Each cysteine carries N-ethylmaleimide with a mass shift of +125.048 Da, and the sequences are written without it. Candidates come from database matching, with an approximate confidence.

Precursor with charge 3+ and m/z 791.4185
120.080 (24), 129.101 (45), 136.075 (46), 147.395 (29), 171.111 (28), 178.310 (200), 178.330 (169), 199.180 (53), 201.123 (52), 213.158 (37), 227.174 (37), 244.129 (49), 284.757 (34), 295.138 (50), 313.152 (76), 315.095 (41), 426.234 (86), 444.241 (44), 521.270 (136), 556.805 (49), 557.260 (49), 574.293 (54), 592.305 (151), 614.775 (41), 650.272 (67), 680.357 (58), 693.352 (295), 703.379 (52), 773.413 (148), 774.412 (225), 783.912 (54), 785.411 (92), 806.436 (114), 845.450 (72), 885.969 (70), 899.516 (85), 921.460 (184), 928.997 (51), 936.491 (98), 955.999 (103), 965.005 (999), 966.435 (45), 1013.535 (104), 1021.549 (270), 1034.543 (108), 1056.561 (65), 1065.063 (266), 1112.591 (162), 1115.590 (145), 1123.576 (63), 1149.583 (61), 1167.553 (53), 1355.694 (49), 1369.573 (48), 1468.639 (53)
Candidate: AATSLGTSRPAPLDLDLTASASTR
Confidence: near certain
Theoretical neutral mass: 2371.2343 Da
Explained intensity: 66%
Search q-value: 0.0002
Protein's organism: Rhodotorula toruloides
Precursor neutral mass: 2371.234 Da
Order not fixed by the main ion series: S8-R9, P10-A11, P12-L13, S20-R24
Explained peaks:
* 171.11 = internal LG
* 201.12 = internal SL
* 244.13 = b3
* 313.15 = b4-H2O
* 426.23 = b5-H2O
* 444.24 = b5
* 521.27 = y5
* 574.29 = y6-H2O
* 592.31 = y6
* 680.36 = y13++
* 693.35 = y7
* 783.91 = b16++
* 785.41 = p-H2O+++
* 806.44 = y8
* 845.45 = b9
* 885.97 = y17++
* 921.46 = y9
* 936.49 = y18++
* 956.00 = y19-H2O++
* 965.01 = y19++
* 1013.54 = b11
* 1021.55 = y20++
* 1034.54 = y10
* 1056.56 = y21-NH3++
* 1065.06 = y21++
* 1115.59 = y22++
* 1149.58 = y11

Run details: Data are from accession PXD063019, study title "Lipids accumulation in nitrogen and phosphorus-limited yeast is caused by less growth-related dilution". Organisms in this study: Yarrowia lipolytica and Rhodotorula toruloides. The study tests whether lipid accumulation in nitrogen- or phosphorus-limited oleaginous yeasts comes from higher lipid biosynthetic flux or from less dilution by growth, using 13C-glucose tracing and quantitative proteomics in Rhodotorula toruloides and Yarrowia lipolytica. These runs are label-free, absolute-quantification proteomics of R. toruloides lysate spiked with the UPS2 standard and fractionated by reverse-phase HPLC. Recorded for this sample: strain: IFO0880; material: cells; method: label-free data-dependent acquisition, Orbitrap Fusion Lumos. enzyme=trypsin. The fragments were produced by HCD.